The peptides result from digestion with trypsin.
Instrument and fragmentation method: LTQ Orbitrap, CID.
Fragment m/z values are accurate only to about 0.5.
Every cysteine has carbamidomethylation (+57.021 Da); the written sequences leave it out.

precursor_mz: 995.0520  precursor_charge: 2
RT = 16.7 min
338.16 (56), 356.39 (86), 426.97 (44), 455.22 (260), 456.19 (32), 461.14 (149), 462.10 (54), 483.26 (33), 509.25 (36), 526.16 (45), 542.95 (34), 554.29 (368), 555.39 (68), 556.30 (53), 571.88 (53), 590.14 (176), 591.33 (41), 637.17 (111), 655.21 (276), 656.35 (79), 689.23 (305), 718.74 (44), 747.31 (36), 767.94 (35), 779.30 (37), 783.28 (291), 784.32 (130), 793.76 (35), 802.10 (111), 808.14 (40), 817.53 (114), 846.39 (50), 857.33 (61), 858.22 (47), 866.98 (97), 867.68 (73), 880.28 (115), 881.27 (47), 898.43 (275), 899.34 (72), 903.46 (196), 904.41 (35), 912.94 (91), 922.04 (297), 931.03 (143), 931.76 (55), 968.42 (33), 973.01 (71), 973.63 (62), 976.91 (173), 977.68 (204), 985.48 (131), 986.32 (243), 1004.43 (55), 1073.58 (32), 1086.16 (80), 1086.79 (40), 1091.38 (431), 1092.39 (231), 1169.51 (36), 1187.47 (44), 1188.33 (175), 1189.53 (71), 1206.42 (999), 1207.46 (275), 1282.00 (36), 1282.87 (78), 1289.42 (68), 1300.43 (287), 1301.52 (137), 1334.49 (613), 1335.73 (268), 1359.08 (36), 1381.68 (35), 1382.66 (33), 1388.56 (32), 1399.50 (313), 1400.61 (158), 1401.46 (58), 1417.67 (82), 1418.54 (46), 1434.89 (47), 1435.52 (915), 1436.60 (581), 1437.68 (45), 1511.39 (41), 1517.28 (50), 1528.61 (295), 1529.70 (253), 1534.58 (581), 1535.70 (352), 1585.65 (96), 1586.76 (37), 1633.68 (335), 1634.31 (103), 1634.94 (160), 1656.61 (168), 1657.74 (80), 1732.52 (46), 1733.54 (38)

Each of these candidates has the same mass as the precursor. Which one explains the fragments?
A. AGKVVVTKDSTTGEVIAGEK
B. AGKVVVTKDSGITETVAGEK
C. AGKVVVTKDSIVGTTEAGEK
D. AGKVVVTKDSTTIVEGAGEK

Answer: D
Looking at matched b and y ions, we get 29 for A, 25 for B, 25 for C and 35 for D.

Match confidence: 99%
Annotation: 338.16 b4-H2O, 455.22 b5, 456.19 b5 iso1, 461.14 y5, 462.10 y5 iso1, 526.16 a6, 554.29 b6, 555.39 b6 iso1, 590.14 y6, 591.33 y6 iso1, 637.17 b7-H2O, 655.21 b7, 656.35 b7 iso1, 689.23 y7, 767.94 y15²⁺, 783.28 b8, 784.32 b8 iso1, 802.10 y8, 817.53 y16²⁺, 866.98 y17²⁺, 880.28 b9-H2O, 898.43 b9, 899.34 b9 iso1, 903.46 y9, 904.41 y9 iso1, 922.04 b19²⁺ or y18-H2O²⁺, 931.03 y18²⁺, 968.42 b10-NH3, 985.48 b10, 1004.43 y10, 1091.38 y11, 1092.39 y11 iso1, 1169.51 b12-H2O, 1187.47 b12, 1188.33 y12-H2O, 1206.42 y12, 1207.46 y12 iso1, 1300.43 b13, 1301.52 b13 iso1, 1334.49 y13, 1381.68 b14-H2O, 1399.50 b14, 1400.61 b14 iso1, 1435.52 y14, 1436.60 y14 iso1, 1528.61 b15, 1529.70 b15 iso1, 1534.58 y15, 1535.70 y15 iso1, 1585.65 b16, 1586.76 b16 iso1, 1633.68 y16, 1656.61 b17, 1657.74 b17 iso1